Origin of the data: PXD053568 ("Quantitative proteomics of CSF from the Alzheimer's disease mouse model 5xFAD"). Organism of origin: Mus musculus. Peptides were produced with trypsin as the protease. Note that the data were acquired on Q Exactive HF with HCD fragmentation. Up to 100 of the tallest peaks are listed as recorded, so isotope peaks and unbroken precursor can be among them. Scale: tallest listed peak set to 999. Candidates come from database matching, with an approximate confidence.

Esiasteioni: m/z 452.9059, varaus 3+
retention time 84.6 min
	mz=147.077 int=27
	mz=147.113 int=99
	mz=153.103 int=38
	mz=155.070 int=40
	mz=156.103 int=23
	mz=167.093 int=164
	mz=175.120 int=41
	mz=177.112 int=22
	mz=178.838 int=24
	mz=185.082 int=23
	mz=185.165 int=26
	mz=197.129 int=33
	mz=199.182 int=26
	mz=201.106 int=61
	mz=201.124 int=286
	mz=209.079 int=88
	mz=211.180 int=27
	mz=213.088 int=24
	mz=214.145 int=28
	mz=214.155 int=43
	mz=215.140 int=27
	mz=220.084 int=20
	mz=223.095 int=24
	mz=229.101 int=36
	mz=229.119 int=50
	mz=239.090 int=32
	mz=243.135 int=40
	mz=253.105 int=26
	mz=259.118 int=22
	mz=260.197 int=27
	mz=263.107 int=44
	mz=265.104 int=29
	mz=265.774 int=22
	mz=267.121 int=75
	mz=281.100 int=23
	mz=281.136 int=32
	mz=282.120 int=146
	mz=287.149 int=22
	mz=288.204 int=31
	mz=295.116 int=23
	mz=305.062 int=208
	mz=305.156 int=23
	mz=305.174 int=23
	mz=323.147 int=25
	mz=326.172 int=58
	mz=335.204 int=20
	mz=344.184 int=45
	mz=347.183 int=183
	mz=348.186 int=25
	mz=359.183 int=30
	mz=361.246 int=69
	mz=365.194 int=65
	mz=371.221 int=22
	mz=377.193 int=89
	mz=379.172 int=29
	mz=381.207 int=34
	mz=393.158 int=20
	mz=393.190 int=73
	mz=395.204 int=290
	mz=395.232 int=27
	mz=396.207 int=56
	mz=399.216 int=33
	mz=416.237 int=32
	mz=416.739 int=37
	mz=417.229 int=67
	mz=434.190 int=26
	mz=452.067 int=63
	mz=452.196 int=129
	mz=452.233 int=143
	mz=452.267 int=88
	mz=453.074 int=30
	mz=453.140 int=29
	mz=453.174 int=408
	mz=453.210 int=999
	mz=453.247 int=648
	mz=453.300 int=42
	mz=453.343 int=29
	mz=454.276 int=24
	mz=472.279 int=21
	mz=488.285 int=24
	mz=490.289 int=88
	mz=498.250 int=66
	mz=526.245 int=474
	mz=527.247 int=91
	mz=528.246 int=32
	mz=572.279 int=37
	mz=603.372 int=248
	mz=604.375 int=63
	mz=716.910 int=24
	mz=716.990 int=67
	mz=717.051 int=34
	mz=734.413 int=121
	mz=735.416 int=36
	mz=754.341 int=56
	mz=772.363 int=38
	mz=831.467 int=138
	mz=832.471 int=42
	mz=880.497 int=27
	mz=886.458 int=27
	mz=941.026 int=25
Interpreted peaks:
ion	m/z
y1 +K	147.11
y2 +L	260.20
y3 +T	361.25
y4 +E	490.29
y5 +L	603.37
y6 +M	734.41
y7 +P	831.47
y7++	416.24
b2 +[Carbamidomethyl]-HS	282.12
b3 +L	395.20
b4 +M	526.25
b6 +PM	754.34
y4-H2O	472.28
b3-H2O	377.19
a1	167.09
a4	498.25
TL-H2O internal	197.13
MP-CO internal	201.11
SL internal	201.12
TL internal	215.14
MP internal	229.10
LE internal	243.14
LET-H2O internal	326.17
LET internal	344.18
PMLET internal	572.28
b3 iso1	396.21
b4 iso1	527.25
b4 iso2	528.25
y5 iso1	604.38
y6 iso1	735.42
y7 iso1	832.47
Proposed sequence: [Carbamidomethyl]-HSLMPMLETLK
Posterior probability: 0.40
Other possibilities: H[Carbamidomethyl]SLMPMLETLK, 0.30
Same sequence; the site is what is uncertain.
Observed mass: 1355.696 Da